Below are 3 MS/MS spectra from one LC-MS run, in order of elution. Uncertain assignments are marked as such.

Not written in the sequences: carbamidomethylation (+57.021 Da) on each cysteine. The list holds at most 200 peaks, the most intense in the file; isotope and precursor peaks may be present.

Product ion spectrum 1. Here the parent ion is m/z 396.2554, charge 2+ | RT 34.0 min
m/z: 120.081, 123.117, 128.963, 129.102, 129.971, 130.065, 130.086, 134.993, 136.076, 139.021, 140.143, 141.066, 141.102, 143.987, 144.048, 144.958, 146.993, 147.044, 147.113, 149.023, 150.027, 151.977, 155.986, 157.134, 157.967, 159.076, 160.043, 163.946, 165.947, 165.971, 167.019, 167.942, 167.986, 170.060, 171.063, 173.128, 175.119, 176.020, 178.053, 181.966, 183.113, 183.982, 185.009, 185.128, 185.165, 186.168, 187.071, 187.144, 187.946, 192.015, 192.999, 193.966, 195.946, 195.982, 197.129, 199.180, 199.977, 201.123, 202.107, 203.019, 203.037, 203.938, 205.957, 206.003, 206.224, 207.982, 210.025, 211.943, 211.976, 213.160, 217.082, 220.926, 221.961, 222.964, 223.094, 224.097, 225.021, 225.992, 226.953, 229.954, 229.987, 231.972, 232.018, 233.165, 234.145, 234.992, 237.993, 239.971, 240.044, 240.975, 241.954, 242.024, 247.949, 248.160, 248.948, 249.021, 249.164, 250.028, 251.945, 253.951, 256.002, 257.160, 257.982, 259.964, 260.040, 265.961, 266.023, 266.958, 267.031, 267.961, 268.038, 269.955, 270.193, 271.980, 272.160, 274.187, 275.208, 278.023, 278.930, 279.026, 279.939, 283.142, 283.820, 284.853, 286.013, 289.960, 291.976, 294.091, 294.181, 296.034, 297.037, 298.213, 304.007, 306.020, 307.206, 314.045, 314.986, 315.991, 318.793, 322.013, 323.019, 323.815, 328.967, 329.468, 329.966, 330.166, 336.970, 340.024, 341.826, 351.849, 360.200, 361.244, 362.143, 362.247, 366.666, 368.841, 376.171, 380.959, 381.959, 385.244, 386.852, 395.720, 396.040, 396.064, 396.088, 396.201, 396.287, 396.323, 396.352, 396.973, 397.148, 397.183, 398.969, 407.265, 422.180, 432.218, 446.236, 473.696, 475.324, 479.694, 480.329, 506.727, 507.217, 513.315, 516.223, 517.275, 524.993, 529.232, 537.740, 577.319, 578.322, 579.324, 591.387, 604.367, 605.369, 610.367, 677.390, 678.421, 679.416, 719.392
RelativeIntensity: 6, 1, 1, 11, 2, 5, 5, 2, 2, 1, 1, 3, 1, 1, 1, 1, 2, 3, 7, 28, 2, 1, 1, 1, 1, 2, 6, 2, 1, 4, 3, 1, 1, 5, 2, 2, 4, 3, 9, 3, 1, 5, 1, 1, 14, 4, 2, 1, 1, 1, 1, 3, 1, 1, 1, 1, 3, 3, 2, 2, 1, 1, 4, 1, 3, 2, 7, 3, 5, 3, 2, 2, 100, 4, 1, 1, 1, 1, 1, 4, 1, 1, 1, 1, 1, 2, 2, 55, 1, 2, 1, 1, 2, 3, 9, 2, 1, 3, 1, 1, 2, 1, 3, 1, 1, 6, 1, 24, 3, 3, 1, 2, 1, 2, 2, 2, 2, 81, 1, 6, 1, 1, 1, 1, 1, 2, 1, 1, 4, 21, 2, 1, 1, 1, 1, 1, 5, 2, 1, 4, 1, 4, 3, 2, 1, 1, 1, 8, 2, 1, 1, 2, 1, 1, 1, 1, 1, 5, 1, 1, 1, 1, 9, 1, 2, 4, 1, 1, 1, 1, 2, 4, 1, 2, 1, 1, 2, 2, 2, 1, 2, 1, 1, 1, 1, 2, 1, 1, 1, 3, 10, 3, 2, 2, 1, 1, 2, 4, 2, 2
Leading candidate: LSALLFK
Match probability: 45%
Alternative assignments: LSAILFK 45%
Mass alone cannot separate the I and L versions.
Measured neutral mass: 790.496 Da
What each peak is for the leading candidate:
m/z 147.113: y1
m/z 294.181: y2
m/z 407.265: y3
m/z 591.387: y5
m/z 678.421: y6
m/z 201.123: b2
m/z 272.160: b3
m/z 385.244: b4
m/z 129.102: y1-H2O
m/z 130.086: y1-NH3
m/z 183.113: b2-H2O
m/z 173.128: a2
m/z 120.081: Imm-F

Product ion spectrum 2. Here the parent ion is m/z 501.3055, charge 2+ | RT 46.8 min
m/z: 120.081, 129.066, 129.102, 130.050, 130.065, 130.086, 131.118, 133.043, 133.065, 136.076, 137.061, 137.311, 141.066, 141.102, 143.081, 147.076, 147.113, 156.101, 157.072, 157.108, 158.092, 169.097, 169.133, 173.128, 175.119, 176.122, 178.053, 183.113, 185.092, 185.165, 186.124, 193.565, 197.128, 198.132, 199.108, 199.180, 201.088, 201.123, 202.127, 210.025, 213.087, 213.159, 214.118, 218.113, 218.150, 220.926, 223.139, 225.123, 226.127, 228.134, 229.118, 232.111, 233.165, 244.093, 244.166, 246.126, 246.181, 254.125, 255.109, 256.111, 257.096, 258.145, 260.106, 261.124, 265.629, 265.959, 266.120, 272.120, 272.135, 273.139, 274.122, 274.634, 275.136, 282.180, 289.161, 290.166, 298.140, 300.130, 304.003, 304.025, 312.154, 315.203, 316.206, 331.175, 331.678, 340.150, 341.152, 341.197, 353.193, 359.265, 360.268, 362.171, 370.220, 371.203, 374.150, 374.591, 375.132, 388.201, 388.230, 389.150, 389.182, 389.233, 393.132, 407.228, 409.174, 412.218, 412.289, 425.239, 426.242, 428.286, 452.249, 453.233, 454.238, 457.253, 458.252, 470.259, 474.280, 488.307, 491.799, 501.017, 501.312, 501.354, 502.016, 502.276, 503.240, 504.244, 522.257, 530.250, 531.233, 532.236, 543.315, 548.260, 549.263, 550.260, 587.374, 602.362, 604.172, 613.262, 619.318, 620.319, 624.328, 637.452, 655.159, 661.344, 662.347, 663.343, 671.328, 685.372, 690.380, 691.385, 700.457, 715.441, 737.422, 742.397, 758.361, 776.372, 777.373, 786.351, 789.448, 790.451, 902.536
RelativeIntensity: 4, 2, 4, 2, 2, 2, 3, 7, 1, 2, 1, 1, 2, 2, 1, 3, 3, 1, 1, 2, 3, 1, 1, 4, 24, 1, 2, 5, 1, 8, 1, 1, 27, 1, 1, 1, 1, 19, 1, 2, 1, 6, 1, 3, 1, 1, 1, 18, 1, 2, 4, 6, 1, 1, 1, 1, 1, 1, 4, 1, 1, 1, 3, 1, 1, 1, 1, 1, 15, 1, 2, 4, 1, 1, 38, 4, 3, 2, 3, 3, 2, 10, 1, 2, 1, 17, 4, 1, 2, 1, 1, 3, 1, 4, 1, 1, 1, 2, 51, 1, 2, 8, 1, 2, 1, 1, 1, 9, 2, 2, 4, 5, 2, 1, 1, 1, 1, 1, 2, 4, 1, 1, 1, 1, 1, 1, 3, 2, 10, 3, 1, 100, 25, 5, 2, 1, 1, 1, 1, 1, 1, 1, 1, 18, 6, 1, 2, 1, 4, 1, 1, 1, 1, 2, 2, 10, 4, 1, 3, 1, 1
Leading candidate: VLVFDIPAK
Match probability: 90%
From protein: WD repeat-containing protein 54 (WDR54, Q9H977)
Protein positions: 142-150
Measured neutral mass: 1000.596 Da
What each peak is:
m/z 147.113: y1
m/z 218.150: y2
m/z 315.203: y3
m/z 428.286: y4
m/z 543.315: y5
m/z 690.380: y6
m/z 789.448: y7
m/z 902.536: y8
m/z 213.159: b2
m/z 129.102: y1-H2O
m/z 130.086: y1-NH3
m/z 201.123: y2-NH3
m/z 185.165: a2
m/z 120.081: Imm-F
m/z 202.127: y2-NH3 isotope
m/z 316.206: y3 isotope
m/z 691.385: y6 isotope
m/z 790.451: y7 isotope

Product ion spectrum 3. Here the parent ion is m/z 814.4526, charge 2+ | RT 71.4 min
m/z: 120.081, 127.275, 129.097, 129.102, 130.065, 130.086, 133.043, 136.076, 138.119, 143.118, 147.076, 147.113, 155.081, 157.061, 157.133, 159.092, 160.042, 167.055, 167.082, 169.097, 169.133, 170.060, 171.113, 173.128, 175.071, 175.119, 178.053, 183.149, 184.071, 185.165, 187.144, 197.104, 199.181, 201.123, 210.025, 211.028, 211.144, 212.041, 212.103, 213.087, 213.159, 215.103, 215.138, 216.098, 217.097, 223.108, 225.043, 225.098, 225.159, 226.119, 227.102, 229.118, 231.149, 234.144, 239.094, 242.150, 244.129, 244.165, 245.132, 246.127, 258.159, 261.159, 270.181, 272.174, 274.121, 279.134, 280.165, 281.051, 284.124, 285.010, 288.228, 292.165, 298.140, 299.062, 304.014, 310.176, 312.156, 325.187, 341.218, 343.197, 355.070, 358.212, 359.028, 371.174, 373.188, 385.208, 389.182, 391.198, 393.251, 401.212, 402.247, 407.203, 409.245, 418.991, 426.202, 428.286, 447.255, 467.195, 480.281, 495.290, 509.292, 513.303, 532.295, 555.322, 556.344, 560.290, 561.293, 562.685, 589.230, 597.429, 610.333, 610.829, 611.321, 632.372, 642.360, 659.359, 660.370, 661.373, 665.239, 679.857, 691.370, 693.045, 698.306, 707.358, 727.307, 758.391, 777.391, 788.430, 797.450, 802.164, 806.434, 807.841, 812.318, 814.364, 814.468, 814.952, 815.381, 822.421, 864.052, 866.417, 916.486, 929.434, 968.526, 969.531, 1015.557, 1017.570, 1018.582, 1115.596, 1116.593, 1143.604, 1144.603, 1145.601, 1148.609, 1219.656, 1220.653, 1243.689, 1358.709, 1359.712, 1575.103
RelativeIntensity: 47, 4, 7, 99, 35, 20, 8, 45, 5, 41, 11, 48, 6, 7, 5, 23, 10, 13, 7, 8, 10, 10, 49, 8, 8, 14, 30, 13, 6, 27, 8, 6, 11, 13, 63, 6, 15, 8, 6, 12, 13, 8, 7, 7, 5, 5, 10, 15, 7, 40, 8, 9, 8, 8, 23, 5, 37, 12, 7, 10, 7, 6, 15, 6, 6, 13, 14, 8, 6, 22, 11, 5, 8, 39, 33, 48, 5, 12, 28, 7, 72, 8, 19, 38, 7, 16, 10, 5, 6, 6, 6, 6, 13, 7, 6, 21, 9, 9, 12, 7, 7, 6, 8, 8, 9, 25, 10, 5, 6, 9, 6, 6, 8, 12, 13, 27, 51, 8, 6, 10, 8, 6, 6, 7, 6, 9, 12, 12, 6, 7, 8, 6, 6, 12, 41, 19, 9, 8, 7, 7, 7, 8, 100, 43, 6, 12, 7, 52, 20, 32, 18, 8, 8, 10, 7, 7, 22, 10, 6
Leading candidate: GLVDKFPLFMAVYK
Match probability: 99%
From protein: Glycerol-3-phosphate dehydrogenase [NAD(+)], cytoplasmic (GPD1, P21695)
Protein positions: 314-327
Measured neutral mass: 1626.891 Da
What each peak is:
m/z 147.113: y1
m/z 310.176: y2
m/z 409.245: y3
m/z 480.281: y4
m/z 611.321: y5
m/z 758.391: y6
m/z 968.526: y8
m/z 1115.596: y9
m/z 1243.689: y10
m/z 1358.709: y11
m/z 679.857: y11 2+
m/z 171.113: b2
m/z 270.181: b3
m/z 385.208: b4
m/z 513.303: b5
m/z 660.370: b6
m/z 1017.570: b9
m/z 509.292: b9 2+
m/z 1148.609: b10
m/z 1219.656: b11
m/z 610.333: b11 2+
m/z 129.102: y1-H2O
m/z 130.086: y1-NH3
m/z 292.165: y2-H2O
m/z 495.290: b5-H2O
m/z 642.360: b6-H2O
m/z 143.118: a2
m/z 632.372: a6
m/z 343.197: internal-VDK
m/z 358.212: internal-FPL
m/z 391.198: internal-DKF
m/z 560.290: internal-PLFMA
m/z 659.359: internal-PLFMAV
m/z 120.081: Imm-F
m/z 136.076: Imm-Y
m/z 561.293: internal-PLFMA isotope
m/z 610.829: b11 2+ isotope
m/z 661.373: b6 isotope
m/z 969.531: y8 isotope
m/z 1018.582: b9 isotope
m/z 1116.593: y9 isotope
m/z 1220.653: b11 isotope
m/z 1359.712: y11 isotope

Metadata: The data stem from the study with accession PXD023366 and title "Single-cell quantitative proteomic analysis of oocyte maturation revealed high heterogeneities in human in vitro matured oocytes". Sample from Homo sapiens. The sample: material: oocyte (single cell); time: metaphase II; treatment: in vitro maturation. The sample was digested using trypsin. Instrument used: Q Exactive HF. Fragmentation used: HCD.